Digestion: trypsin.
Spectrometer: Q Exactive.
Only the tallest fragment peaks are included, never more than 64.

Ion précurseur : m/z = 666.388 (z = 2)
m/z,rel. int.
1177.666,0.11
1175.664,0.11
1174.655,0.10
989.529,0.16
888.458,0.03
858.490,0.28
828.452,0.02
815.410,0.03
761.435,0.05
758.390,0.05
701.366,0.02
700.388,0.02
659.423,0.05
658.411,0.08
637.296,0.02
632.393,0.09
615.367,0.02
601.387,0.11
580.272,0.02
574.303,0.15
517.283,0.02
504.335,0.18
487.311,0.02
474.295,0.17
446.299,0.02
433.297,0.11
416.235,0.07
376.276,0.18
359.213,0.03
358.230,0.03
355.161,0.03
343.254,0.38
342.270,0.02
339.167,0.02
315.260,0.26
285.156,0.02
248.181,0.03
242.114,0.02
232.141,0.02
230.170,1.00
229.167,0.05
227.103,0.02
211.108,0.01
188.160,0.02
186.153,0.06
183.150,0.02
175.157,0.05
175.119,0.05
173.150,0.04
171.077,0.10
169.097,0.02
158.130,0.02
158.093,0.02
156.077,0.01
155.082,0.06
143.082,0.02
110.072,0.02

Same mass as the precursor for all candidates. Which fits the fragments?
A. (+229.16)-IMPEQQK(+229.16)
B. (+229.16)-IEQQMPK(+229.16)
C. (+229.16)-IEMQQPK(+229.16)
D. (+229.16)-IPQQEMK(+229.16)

The answer is A, (+229.16)-IMPEQQK(+229.16).

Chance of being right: 99%
Marked peaks:
230.170	tag ion
315.260	a1
343.254	b1
355.161	int(PEQ)
376.276	y1
446.299	a2
474.295	b2
487.311	y2-17
504.335	y2
615.367	y3-17
632.393	y3
700.388	b4
761.435	y4
828.452	b5
858.490	y5
989.529	y6